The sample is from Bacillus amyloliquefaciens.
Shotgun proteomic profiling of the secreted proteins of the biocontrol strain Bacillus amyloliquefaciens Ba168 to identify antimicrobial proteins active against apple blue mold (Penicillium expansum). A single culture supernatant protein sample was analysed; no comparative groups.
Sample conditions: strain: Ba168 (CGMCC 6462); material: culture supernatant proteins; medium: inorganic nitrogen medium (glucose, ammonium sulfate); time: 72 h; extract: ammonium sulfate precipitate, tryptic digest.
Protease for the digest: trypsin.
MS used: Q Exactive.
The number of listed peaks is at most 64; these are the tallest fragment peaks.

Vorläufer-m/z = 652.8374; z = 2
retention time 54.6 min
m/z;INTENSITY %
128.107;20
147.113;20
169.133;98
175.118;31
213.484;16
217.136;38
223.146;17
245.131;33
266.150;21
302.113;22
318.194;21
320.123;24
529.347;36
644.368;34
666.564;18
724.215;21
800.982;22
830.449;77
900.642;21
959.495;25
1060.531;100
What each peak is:
| m/z | ion |
|---|---|
| 175.118 | y1 +R |
| 529.347 | y5 |
| 644.368 | y6 +D |
| 830.449 | y7 +W |
| 959.495 | y8 +E |
| 1060.531 | y9 +T |
| 245.131 | b2 +IM |
| 217.136 | a2 |
| 302.113 | internal WD |
Putative IDs:
1. IMTEWDIVAAR	99%
PTMs: none
Molecular formula: C58H93N15O17S
Calculated mass: 1303.6595 Da
Error: +0.6 ppm
Backbone bonds with an ion: 6 of 10
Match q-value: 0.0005
Neutral mass: 1303.660 Da